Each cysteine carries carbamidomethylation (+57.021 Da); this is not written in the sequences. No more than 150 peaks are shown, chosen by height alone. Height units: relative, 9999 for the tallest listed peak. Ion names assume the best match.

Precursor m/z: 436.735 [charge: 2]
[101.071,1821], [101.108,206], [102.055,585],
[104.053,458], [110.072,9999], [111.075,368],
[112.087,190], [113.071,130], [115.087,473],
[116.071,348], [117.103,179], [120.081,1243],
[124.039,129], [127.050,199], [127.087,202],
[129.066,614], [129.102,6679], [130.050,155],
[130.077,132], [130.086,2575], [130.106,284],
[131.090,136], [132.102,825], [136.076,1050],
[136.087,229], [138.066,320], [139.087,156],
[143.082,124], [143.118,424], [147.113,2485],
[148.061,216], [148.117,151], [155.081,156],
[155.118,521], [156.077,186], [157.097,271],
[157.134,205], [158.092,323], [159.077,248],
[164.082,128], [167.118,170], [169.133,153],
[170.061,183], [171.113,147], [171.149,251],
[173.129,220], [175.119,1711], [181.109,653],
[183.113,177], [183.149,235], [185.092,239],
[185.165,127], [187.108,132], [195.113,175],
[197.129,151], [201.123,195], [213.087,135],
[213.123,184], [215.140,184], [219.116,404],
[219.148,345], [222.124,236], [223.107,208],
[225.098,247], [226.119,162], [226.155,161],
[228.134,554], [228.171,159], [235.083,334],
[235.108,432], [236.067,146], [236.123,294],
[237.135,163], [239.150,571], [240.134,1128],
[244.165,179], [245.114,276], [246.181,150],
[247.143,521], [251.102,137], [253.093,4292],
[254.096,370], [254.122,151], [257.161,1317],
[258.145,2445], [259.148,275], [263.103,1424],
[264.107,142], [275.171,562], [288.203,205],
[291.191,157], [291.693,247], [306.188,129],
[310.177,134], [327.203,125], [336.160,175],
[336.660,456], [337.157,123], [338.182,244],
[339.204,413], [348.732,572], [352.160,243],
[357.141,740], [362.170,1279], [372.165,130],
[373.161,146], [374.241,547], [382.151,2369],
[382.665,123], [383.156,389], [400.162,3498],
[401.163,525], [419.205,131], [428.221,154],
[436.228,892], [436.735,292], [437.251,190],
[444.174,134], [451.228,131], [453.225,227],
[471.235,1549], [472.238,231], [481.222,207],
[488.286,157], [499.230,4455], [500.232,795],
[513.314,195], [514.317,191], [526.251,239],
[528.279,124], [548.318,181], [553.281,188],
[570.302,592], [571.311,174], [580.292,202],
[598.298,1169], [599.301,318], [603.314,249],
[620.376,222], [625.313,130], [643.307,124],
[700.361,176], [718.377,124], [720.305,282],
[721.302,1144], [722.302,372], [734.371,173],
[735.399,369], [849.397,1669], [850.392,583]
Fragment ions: immonium H (110.07), y1-18 (129.10), b4 (499.23), b2 (253.09), b3 (400.16), y1-17 (130.09), y1 (147.11), y2-17 (258.15), b3-18 (382.15), immonium Q (101.07), a4 (471.24), int. DF (263.10), y2-18 (257.16), int. DFV (362.17), immonium F (120.08), b5 (598.30), b4 isotope (500.23), a5 (570.30), y2 (275.17), int. VQ (228.13), y3 (374.24), b3 isotope (401.16), int. FV (247.14), int. DF-28 (235.11), b3-18 isotope (383.16), b2 isotope (254.10), y6 (735.40), immonium H isotope (111.08), int. FV-28 (219.15), b2-18 (235.08), b5 isotope (599.30), precursor^2+ (436.74), y2-17 isotope (259.15), a2 (225.10), a4 isotope (472.24), y5 (620.38), b4-18 (481.22), immonium K (101.11), b5-18 (580.29), a5 isotope (571.31), precursor-17^2+ (428.22), y1 isotope (148.12), int. DF isotope (264.11), y1-17 isotope (131.09), a3 (372.17), int. VVQ (327.20), y6-17 (718.38)
Peptide: HDFVVQK
Assignment confidence: 99%
Mods: none | Molecular formula: C40H61N11O11 | Bonds covered: 6 of 6 | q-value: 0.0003 | Observed mass: 871.455 Da

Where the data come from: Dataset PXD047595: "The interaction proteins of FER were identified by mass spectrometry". Taxon: Arabidopsis thaliana. Conditions of this sample: genotype: FER-GFP transgenic; treatment: FER-GFP pull-down. The digesting enzyme was trypsin. Measured on Q Exactive Plus (HCD).